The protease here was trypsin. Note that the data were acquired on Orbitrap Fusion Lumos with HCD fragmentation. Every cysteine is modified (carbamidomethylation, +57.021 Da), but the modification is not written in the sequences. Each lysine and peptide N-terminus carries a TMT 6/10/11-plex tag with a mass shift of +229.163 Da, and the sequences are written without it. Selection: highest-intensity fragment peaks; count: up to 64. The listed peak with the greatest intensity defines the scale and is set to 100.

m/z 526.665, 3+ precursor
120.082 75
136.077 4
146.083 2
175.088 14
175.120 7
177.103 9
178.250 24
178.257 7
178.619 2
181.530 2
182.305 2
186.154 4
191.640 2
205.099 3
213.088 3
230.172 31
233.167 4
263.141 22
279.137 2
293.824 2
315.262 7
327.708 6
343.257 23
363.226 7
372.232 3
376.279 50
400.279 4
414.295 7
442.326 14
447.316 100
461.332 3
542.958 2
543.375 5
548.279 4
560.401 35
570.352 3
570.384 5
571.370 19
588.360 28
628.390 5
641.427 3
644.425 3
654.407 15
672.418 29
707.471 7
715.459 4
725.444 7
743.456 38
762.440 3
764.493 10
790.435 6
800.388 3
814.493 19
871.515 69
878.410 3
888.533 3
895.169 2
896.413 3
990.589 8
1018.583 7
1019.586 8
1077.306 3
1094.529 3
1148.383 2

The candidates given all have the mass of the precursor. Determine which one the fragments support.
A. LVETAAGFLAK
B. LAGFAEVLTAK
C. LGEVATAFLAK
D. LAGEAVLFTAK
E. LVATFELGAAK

Candidate A. Ion matches (b and y): 13 for A, 4 for B, 9 for C, 4 for D and 4 for E.

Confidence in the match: 0.99
Fragment annotation: imm F at 120.082 | int GF-CO at 177.103 | int GF at 205.099 | cleaved tag at 230.172 | a1 at 315.262 | b1 at 343.257 | y1 at 376.279 | b2 at 442.326 | y2 at 447.316 | a3 at 543.375 | y3 at 560.401 | b3 at 571.370 | a4 at 644.425 | b4-H2O at 654.407 | b4 at 672.418 | y4 at 707.471 | a5 at 715.459 | b5-H2O at 725.444 | b5 at 743.456 | y5 at 764.493 | b6 at 814.493 | b7 at 871.515 | y8-NH3 at 990.589 | b8 at 1018.583 | b8 isotope at 1019.586